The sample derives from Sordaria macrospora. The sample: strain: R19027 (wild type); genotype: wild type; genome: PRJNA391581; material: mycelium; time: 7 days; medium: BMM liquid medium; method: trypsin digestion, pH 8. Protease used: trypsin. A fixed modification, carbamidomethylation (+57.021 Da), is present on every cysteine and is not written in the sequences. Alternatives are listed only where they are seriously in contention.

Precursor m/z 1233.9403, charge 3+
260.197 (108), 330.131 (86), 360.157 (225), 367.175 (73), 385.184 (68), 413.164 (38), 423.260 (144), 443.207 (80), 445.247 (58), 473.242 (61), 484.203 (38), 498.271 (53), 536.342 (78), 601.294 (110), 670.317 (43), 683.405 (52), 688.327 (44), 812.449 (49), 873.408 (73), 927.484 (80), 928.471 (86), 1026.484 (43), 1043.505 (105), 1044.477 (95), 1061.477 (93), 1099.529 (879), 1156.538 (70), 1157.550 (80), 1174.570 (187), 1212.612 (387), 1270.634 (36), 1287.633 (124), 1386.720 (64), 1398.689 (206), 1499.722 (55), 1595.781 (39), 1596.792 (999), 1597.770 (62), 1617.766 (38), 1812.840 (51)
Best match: MLDIQSGQSTLLVDDLSASEPTWIGDDEFLYLK (confident)
Modified residues: none
Molecular formula: C165H255N37O57S
Calculated mass: 3698.7913 Da
Precursor error: +2.1 ppm
Cleavages seen: 20 of 32
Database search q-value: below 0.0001
Source protein: Dipeptidyl-peptidase V (SMACR_04565, A0A8S9A5Q7)
Location: 89-121
Observed mass: 3698.799 Da
Order taken from the database: M1-D3, G7-Q8, S9-T10, L12-V13, D14-A18, S19-E20, G25-D26, L32-K33
Fragment annotation:
- 260.20: y2
- 423.26: y3
- 536.34: y4
- 683.41: y5
- 812.45: y6
- 927.48: y7
- 1099.53: y9
- 1212.61: y10
- 1398.69: y11
- 1499.72: y12
- 1596.79: y13
- 1812.84: y15
- 1157.55: y20^2
- 360.16: b3
- 473.24: b4
- 601.29: b5
- 688.33: b6
- 873.41: b8
- 1061.48: b10
- 1174.57: b11
- 1386.72: b13
- 670.32: b6-H2O
- 1044.48: b10-NH3
- 1270.63: b12-NH3
- 445.25: a4
- 330.13: VDD internal
- 367.18: PTW-H2O internal
- 385.18: PTW internal
- 498.27: PTWI internal